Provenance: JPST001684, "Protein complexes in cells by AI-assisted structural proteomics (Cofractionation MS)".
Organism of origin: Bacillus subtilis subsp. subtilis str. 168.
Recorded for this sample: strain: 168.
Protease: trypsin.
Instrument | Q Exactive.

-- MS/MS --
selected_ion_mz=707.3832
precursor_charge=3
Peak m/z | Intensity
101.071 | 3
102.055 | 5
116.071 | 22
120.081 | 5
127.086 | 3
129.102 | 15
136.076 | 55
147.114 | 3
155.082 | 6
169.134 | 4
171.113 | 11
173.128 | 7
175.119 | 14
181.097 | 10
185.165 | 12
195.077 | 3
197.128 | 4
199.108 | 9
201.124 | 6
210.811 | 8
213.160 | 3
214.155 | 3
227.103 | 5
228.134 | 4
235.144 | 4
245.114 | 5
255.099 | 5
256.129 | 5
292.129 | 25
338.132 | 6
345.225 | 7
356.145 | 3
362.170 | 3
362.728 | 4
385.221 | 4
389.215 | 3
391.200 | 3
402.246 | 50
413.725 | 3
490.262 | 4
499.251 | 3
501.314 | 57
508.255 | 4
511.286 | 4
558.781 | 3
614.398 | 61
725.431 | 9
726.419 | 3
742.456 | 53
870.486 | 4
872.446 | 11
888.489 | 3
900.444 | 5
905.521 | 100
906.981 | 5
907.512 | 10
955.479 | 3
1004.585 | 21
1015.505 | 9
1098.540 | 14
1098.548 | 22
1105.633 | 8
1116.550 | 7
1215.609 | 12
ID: TPYKGPVEE[+14.0157]TVYQLVGGLR
ID confidence: good
Mods: methylation on E9 | Molecular formula: C97H154N24O29 | Monoisotopic mass: 2119.1314 Da | Precursor error: -1.7 ppm | Intensity explained: 83% | Bond coverage: 13 of 18 | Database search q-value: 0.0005 | Source protein: Inosine-5'-monophosphate dehydrogenase (guaB, P21879) | Residues: 422-440 | Taxon: Bacillus subtilis | Residues the ladder does not order: T1-P2, G5-E8, G17-L18
Fragment matches:
  175.12 y1 +R
  345.23 y3 +GL
  402.25 y4 +G
  501.31 y5 +V
  614.40 y6 +L
  742.46 y7 +Q
  905.52 y8 +Y
  1004.59 y9 +V
  1105.63 y10 +T
  199.11 b2 +TP
  362.17 b3 +Y
  490.26 b4 +K
  872.45 b8
  1015.51 b9 +E[+14.0157]
  508.26 b9 2+
  1116.55 b10 +T
  558.78 b10 2+
  1215.61 b11 +V
  385.22 y4-NH3
  725.43 y7-NH3
  888.49 y8-NH3
  181.10 b2-H2O
  499.25 b9-H2O 2+
  1098.55 b10-H2O
  171.11 a2
  127.09 GP-CO internal
  155.08 GP internal
  169.13 PV-CO internal
  173.13 TV-CO internal
  185.17 LV-CO internal
  197.13 PV internal
  201.12 TV internal
  213.16 LV internal
  227.10 E[+14.0157]T-H2O internal
  228.13 GGL internal
  245.11 E[+14.0157]T internal
  292.13 YQ internal
  389.22 PYK internal
  391.20 VYQ internal
  101.07 immonium Q
  102.06 immonium E
  136.08 immonium Y